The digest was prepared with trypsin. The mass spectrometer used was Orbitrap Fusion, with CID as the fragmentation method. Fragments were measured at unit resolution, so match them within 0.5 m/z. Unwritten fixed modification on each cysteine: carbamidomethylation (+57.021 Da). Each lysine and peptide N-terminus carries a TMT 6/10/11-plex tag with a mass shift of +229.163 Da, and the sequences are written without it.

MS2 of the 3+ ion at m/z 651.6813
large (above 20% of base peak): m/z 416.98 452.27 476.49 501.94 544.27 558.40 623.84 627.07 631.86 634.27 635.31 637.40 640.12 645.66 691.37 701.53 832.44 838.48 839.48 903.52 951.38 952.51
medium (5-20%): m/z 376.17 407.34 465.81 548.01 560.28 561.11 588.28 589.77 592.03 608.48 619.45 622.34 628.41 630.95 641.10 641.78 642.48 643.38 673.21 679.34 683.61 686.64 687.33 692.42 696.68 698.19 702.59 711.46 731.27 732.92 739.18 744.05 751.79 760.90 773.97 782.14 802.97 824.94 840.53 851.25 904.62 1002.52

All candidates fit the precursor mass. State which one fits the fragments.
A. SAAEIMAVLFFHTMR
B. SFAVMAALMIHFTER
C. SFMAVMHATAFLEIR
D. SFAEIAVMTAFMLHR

SAAEIMAVLFFHTMR, candidate A.

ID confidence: 99%
Peak labels: y3 at 407.34, b7²⁺ at 452.27, y7²⁺ at 476.49, b8²⁺ at 501.94, y4 at 544.27, b9²⁺ at 558.40, b4 at 588.28, y10²⁺ at 627.07, b10²⁺ at 631.86, y11²⁺ at 683.61, y5 at 691.37, y5 iso1 at 692.42, b5 at 701.53, b5 iso1 at 702.59, b12²⁺ at 773.97, b6 at 832.44, y6 at 838.48, y6 iso1 at 839.48, b7 at 903.52, b7 iso1 at 904.62, y7 at 951.38, y7 iso1 at 952.51, b8 at 1002.52